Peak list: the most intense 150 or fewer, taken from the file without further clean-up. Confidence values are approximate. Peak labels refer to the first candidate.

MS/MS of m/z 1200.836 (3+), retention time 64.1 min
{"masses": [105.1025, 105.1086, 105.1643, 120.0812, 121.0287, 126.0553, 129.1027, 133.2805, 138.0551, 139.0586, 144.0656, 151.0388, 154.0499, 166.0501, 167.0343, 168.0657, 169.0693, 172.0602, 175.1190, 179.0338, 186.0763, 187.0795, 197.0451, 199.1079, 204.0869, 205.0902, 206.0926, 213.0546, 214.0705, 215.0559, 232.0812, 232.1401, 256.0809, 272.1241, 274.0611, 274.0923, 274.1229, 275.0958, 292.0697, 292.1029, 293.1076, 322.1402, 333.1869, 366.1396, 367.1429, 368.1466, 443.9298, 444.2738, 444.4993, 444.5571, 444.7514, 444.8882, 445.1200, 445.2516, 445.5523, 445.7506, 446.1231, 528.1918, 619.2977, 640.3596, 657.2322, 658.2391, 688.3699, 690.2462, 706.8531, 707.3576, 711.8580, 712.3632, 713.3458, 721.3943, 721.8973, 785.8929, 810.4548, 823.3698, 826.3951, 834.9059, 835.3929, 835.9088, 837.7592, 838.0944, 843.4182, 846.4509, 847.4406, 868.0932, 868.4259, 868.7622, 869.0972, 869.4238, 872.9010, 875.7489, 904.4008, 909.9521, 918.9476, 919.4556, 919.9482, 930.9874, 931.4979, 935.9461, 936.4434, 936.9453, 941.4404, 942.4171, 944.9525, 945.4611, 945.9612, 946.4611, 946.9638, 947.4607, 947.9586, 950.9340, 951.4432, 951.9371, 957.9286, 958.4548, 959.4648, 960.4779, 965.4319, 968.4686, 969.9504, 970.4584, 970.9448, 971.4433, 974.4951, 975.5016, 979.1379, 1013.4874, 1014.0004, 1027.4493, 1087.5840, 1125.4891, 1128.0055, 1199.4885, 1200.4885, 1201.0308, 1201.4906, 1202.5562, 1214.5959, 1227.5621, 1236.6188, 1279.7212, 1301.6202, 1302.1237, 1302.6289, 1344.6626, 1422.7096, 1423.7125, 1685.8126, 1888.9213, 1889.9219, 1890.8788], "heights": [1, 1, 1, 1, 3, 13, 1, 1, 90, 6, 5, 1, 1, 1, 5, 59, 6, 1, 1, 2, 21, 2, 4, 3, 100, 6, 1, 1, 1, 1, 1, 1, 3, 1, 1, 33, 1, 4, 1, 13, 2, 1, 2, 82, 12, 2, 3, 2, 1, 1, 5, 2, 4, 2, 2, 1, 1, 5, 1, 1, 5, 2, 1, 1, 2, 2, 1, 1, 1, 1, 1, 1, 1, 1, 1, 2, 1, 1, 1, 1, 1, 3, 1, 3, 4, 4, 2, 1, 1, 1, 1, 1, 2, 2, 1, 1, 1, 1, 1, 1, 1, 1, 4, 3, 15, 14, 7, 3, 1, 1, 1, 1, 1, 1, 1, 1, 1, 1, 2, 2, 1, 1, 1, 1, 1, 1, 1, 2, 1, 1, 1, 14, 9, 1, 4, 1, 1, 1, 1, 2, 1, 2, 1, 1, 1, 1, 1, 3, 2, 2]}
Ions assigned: no assignments
Candidates, best first: unassigned
Measured neutral mass: 3599.486 Da

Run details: Sample species: Homo sapiens. Digest: trypsin. Peptides were fragmented with HCD and the spectra were recorded on Q Exactive.